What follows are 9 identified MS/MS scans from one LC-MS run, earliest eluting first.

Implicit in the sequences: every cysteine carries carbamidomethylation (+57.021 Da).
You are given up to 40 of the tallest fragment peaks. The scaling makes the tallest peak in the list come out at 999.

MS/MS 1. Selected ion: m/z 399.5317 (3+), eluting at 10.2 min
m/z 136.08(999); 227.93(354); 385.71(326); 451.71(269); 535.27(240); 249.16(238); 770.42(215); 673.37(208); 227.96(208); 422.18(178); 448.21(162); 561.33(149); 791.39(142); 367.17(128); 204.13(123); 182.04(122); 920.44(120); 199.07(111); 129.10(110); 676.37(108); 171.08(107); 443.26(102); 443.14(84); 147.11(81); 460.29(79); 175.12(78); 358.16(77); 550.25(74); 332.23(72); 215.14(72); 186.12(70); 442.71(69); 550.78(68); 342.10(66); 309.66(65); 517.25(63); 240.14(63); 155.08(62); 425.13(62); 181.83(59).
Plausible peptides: {"YIEDDTQKGK": 0.99}
Calculated monoisotopic mass: 1195.5721 Da; Mass error: +1.0 ppm; Cleavages seen: 9 of 9; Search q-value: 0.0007; Precursor neutral mass: 1195.573 Da
Peak assignments:
136.08	imm. Y
451.71	y8-H2O^2
249.16	a2
561.33	y5
791.39	y7
204.13	y2
920.44	y8
129.10	y1-H2O
676.37	y6
443.26	y4-NH3
147.11	y1
460.29	y4
358.16	internal IED
332.23	y3
186.12	y2-H2O
517.25	y9^2

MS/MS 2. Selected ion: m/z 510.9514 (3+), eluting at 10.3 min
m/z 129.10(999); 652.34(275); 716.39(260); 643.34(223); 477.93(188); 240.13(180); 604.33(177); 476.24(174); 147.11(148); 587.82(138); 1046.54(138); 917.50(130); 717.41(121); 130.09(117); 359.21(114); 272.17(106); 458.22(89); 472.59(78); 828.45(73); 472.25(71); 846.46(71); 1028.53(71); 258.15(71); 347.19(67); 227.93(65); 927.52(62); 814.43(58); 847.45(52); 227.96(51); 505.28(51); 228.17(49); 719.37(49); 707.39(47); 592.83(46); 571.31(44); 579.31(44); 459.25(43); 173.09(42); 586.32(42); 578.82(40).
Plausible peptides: {"KELENTVLELSQK": 0.90}
Calculated monoisotopic mass: 1529.8301 Da; Mass error: +1.5 ppm; Cleavages seen: 4 of 12; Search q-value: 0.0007; Taxon: Mus musculus; Precursor neutral mass: 1529.832 Da
Peak assignments:
129.10	y1-H2O
240.13	b2-H2O
604.33	y5
147.11	y1
717.41	y6
130.09	y1-NH3
359.21	y6^2
458.22	internal LENT
258.15	b2
927.52	b8
814.43	b7
505.28	prec-NH3^3
173.09	y3-NH3^2
586.32	y5-H2O

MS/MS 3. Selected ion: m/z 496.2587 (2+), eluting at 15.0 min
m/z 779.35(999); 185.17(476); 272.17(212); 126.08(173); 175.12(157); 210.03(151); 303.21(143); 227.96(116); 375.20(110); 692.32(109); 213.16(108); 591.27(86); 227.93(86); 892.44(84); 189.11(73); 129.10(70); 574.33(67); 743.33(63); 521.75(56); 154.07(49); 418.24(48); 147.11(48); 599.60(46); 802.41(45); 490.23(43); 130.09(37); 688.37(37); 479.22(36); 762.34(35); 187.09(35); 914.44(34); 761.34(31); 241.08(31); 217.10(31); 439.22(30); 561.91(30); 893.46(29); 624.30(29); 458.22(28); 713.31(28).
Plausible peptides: {"VISTTDAER": 0.99}
Calculated monoisotopic mass: 990.4982 Da; Mass error: +4.7 ppm; Cleavages seen: 7 of 8; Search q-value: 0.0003; Precursor neutral mass: 990.503 Da
Peak assignments:
779.35	y7
185.17	a2
175.12	y1
375.20	y3
692.32	y6
213.16	b2
591.27	y5
892.44	y8
490.23	y4
761.34	y7-H2O

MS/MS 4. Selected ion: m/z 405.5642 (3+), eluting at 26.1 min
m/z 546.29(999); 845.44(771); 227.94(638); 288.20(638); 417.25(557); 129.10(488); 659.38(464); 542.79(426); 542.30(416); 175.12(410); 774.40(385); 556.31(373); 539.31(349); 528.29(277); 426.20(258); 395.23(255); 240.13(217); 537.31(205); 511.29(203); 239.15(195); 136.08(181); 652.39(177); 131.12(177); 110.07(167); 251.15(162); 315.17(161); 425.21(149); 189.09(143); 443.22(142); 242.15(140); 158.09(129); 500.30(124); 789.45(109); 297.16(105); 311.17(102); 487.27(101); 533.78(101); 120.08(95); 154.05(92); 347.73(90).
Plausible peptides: {"LQKADIEEIR": 0.99}
Calculated monoisotopic mass: 1213.6667 Da; Mass error: +3.4 ppm; Cleavages seen: 8 of 9; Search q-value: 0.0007; Taxon: Mus musculus; Precursor neutral mass: 1213.671 Da
Peak assignments:
546.29	y4
845.44	y7
288.20	y2
417.25	y3
659.38	y5
542.79	y9-NH3^2
542.30	y9-H2O^2
175.12	y1
774.40	y6
556.31	b5
315.17	internal KAD
242.15	b2
158.09	y1-NH3
487.27	y8^2

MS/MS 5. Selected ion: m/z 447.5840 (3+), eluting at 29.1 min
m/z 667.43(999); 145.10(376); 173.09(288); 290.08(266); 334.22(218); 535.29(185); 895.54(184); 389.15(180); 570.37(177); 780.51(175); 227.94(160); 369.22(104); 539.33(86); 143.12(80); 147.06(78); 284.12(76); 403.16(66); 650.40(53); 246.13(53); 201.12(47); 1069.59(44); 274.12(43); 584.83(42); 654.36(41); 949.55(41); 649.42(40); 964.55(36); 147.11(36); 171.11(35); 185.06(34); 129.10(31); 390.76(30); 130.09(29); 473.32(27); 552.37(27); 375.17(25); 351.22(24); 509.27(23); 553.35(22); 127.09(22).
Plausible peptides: {"TAICDIPPRGLK": 0.99}
Calculated monoisotopic mass: 1339.7282 Da; Mass error: +1.5 ppm; Cleavages seen: 7 of 11; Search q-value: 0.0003; Taxon: Heterocephalus glaber; Precursor neutral mass: 1339.730 Da
Peak assignments:
667.43	y6
145.10	a2
173.09	b2
334.22	y6^2
895.54	y8
389.15	internal ICD
570.37	y5
780.51	y7
143.12	internal GL-CO
650.40	y6-NH3
246.13	internal IC-CO
274.12	internal IC
584.83	y10^2
147.11	y1
171.11	internal GL
129.10	y1-H2O
390.76	y7^2
130.09	y1-NH3
473.32	y4
351.22	internal PPR

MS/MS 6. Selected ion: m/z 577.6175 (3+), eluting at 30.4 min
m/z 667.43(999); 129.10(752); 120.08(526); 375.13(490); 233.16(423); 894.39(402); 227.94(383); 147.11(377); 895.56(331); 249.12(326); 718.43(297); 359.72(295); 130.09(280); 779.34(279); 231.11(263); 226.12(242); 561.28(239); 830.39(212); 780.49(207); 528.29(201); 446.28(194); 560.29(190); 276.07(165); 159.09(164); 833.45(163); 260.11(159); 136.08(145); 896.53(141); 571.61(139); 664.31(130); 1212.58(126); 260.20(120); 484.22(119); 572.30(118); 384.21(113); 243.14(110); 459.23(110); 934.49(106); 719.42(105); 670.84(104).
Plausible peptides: {"EFNKYDTDGSKWIK": 0.99}
Calculated monoisotopic mass: 1729.8312 Da; Mass error: -0.3 ppm; Cleavages seen: 8 of 13; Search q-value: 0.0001; Precursor neutral mass: 1729.831 Da
Peak assignments:
129.10	y1-H2O
120.08	imm. F
147.11	y1
249.12	a2
718.43	y6
359.72	y6^2
130.09	y1-NH3
779.34	b6-H2O
446.28	y3
159.09	imm. W
833.45	y7
136.08	imm. Y
571.61	prec-H2O^3
664.31	b5-H2O
1212.58	y10
260.20	y2
459.23	y8-NH3^2
934.49	y8
670.84	y11^2

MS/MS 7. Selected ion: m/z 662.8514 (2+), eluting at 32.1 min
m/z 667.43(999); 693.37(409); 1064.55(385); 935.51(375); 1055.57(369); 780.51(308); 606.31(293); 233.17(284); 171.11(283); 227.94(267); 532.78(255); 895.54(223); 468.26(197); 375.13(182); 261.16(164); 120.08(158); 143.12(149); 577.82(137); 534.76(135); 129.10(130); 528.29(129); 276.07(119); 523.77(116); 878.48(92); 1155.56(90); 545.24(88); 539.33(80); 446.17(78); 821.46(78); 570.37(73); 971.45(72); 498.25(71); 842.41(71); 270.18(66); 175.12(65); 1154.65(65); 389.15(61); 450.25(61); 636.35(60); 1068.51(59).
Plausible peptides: {"LFEGGKGSVFQR": 0.90}
Calculated monoisotopic mass: 1323.6935 Da; Mass error: -4.0 ppm; Cleavages seen: 9 of 11; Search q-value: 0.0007; Precursor neutral mass: 1323.688 Da
Peak assignments:
693.37	y6
1064.55	y10
935.51	y9
606.31	y11^2
233.17	a2
532.78	y10^2
468.26	y9^2
261.16	b2
120.08	imm. F
523.77	y10-H2O^2
878.48	y8
821.46	y7
175.12	y1
450.25	y3
636.35	y5
Probably co-isolated: VAVCDIPPRGLK, charge 2, m/z 662.87; its peaks: b2 171.11, b3 270.18, b5 545.24, y5 570.37, y6 667.43, y7 780.51, y8 895.54, y9 1055.57

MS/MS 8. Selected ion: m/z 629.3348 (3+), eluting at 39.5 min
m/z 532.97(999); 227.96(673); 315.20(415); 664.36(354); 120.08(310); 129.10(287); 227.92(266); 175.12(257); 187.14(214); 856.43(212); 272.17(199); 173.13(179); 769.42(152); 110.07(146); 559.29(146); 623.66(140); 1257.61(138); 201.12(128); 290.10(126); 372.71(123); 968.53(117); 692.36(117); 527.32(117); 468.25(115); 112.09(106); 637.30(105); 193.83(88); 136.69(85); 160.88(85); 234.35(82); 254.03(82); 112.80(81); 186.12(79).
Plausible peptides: {"SSDIRPLPFEDLNARR": 0.90}
Calculated monoisotopic mass: 1884.9806 Da; Mass error: +1.0 ppm; Cleavages seen: 6 of 15; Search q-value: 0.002; Taxon: Mus musculus; Precursor neutral mass: 1884.983 Da
Peak assignments:
532.97	y13^3
315.20	y5^2
664.36	y11^2
120.08	imm. F
175.12	y1
856.43	b15^2
769.42	b7
559.29	b5
623.66	prec-NH3^3
1257.61	b11
290.10	b3
372.71	y6^2
112.09	imm. R-NH3

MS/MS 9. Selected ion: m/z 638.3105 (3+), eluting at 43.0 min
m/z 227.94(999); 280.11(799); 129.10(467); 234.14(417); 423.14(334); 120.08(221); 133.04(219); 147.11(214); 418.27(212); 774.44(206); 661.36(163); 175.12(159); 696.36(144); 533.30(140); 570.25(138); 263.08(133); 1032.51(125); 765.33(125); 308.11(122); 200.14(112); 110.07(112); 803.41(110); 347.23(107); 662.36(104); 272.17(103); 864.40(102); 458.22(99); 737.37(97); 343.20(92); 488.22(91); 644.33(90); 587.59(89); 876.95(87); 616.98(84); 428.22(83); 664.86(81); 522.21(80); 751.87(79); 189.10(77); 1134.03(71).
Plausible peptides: {"CFDVKDVQM[Oxidation]LQDAISK": 0.99}
Calculated monoisotopic mass: 1911.9070 Da; Mass error: +1.4 ppm; Cleavages seen: 13 of 15; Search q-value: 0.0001; Precursor neutral mass: 1911.910 Da
Peak assignments:
280.11	a2
129.10	y1-H2O
234.14	y2
423.14	b3
120.08	imm. F
133.04	a1
147.11	y1
418.27	y4
774.44	y7
661.36	y6
696.36	y12^2
533.30	y5
570.25	b9^2
1032.51	y9-NH3
765.33	b6
308.11	b2
803.41	y14^2
347.23	y3
864.40	b7
458.22	internal DVKD
737.37	y13-NH3^2
343.20	internal DVK
488.22	b8-NH3^2
644.33	y6-NH3
876.95	y15^2
616.98	prec-CH4SO^3
522.21	b4

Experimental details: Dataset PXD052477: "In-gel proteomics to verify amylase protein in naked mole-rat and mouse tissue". Organisms in this study: Mus musculus and Heterocephalus glaber. Recorded for this sample: extract: in-gel tryptic digest. Protein digestion was performed with trypsin. Fragment spectra were generated by HCD and measured on Orbitrap Exploris 480.